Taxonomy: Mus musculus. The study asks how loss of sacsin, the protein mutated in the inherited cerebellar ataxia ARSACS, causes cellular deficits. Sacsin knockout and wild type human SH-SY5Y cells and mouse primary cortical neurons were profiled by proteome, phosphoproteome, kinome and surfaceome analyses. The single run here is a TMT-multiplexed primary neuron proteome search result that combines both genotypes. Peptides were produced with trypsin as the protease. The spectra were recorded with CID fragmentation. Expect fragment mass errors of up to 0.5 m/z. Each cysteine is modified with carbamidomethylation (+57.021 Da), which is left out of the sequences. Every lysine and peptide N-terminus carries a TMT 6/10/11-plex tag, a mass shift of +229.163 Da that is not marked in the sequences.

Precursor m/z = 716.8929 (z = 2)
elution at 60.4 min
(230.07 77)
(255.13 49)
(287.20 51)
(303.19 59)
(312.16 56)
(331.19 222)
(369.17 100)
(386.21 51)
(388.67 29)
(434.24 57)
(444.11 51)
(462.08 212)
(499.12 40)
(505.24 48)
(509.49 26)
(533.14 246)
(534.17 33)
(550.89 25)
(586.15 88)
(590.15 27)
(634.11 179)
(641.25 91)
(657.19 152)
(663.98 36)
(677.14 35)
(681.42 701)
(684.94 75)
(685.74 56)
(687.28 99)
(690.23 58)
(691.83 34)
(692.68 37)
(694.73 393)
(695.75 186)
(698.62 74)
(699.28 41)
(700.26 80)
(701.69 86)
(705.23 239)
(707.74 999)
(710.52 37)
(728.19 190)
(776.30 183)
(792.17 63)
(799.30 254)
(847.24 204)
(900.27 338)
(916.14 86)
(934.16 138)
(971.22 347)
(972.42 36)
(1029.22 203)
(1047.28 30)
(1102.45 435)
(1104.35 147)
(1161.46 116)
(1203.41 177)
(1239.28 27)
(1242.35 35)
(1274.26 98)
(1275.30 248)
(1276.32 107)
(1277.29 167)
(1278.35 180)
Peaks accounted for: 386.21 is y4, 499.12 is y5, 586.15 is y6, 657.19 is y7, 728.19 is y8, 799.30 is y9, 900.27 is y10, 971.22 is y11, 1102.45 is y12, 331.19 is b1, 462.08 is b2, 533.14 is b3, 634.11 is b4, 705.23 is b5, 776.30 is b6, 847.24 is b7, 1047.28 is b9, 1104.35 is b10, 1161.46 is b11, 444.11 is b2-H2O, 687.28 is b5-H2O, 303.19 is a1, 434.24 is a2, 505.24 is a3, 677.14 is a5, 707.74 is p-H2O²⁺, 534.17 is b3 13C
Peptide: TMATAAASIGGPR, probability 99%
Modified residues: only the fixed ones
Formula: C57[13C]4H106N17[15N]O19S
Precursor error: +0.4 ppm
Explained intensity: 56%
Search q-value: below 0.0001
Protein: Proton-transporting V-type ATPase complex assembly regulator TMEM9 (Tmem9, Q9CR23)
Stretches of unproven order: P12-R13